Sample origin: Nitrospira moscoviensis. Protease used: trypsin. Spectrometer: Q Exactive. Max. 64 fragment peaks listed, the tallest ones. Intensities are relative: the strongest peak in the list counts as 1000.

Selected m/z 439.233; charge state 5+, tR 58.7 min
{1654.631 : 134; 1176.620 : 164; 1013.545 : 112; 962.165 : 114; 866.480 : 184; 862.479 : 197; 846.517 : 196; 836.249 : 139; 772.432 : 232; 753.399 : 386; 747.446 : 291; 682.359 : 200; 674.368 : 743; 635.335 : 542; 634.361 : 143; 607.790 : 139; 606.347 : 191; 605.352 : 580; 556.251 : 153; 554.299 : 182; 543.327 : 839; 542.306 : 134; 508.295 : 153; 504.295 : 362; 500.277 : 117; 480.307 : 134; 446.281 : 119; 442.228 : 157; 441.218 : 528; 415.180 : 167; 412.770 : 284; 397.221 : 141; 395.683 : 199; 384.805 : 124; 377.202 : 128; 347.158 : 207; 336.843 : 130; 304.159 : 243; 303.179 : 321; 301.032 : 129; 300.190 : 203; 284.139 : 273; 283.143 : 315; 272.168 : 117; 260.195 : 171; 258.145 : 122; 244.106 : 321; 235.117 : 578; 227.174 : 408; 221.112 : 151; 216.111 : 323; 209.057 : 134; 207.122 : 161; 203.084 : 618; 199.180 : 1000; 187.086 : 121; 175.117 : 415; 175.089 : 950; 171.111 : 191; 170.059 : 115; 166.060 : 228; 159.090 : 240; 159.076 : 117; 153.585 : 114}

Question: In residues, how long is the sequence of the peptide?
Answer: It contains 18 residues.

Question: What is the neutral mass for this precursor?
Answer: Taking the proton mass 1.00728 off the m/z and then multiplying by 5 gives 2191.129 Da.

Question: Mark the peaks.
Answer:
175.117	y1 +R
304.159	y2 +E
441.218	y3 +H
221.112	y3++
554.299	y4 +I
682.359	y5 +Q
753.399	y6 +A
377.202	y6++
866.480	y7 +L
1013.545	y8 +F
1176.620	y9 +Y
227.174	b2 +LL
199.180	a2
556.251	int. PHSAY

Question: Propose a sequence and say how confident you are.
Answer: LLPHSAYPHYFLAQIHER
Match probability: 0.99
Other contenders: none in contention